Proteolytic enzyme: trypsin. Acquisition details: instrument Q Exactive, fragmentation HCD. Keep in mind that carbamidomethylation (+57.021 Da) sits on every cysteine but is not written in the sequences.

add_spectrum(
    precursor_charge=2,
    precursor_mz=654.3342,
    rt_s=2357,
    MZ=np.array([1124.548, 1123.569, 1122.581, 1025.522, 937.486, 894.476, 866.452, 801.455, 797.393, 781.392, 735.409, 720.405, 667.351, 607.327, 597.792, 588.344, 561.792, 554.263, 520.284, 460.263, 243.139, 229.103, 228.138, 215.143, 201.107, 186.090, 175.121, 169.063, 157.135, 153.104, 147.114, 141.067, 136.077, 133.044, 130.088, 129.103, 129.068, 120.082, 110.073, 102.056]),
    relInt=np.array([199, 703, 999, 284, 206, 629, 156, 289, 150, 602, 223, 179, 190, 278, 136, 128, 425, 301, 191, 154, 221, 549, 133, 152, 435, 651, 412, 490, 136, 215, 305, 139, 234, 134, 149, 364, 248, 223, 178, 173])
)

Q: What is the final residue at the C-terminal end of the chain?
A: Arginine (R).

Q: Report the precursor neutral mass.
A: The expression (m/z − 1.00728) × 2 evaluates to 1306.654 Da.

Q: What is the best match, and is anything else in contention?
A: GQPMINLYTDR
How sure: 99%
Other possibilities: none

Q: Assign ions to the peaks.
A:
1122.581: y9
186.090: b2
894.476: y7
781.392: y6
229.103: PM internal
169.063: b2-NH3
201.107: PM-CO internal
561.792: y9++
175.121: y1
554.263: y4
1025.522: y8
136.077: Y immonium
667.351: y5
228.138: IN internal